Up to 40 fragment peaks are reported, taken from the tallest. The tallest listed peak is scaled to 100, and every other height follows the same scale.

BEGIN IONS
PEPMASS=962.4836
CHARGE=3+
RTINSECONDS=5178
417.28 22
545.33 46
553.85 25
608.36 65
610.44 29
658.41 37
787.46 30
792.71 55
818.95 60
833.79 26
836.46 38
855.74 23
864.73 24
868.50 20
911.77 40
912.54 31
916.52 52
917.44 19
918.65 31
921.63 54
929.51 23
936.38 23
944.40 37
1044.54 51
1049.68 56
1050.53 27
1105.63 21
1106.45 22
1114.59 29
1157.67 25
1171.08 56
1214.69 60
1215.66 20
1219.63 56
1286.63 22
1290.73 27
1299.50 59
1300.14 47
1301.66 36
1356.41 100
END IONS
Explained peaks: 417.28 [y3] | 545.33 [y4] | 658.41 [y5] | 787.46 [y6] | 916.52 [y7] | 1044.54 [y8] | 1157.67 [y9] | 1214.69 [y10] | 1301.66 [y11] | 833.79 [y14 2+] | 608.36 [b3] | 936.38 [b7] | 1049.68 [b8] | 1106.45 [b9] | 553.85 [b9 2+] | 1219.63 [b10] | 610.44 [b10 2+] | 792.71 [b13 2+] | 836.46 [b14 2+] | 864.73 [b15 2+] | 921.63 [b16 2+] | 1114.59 [b19 2+] | 1171.08 [b20 2+] | 1299.50 [b22 2+] | 1356.41 [b23 2+] | 1105.63 [b19-H2O 2+] | 1290.73 [b22-H2O 2+] | 917.44 [y7 13C] | 1050.53 [b8 13C] | 1215.66 [y10 13C]
Peptide candidates:
- (tmtpro)-SSEPSGSLGLSDYSGLQEELQELR - near certain, 99%
Calculated monoisotopic mass: 2884.4263 Da
Error: +0.9 ppm
Explained intensity: 78%
Bond coverage: 16 of 23
Protein: Coiled-coil domain-containing protein 136 (CCDC136, Q96JN2)
Position in protein: 207-230

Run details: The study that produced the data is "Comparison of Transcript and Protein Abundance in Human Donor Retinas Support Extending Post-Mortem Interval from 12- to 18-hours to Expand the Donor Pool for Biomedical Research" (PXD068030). Biological source: Homo sapiens. Digestion enzyme: trypsin. Instrument = Orbitrap Eclipse; fragmentation = CID. The fragment scans are low resolution (about ±0.5 m/z).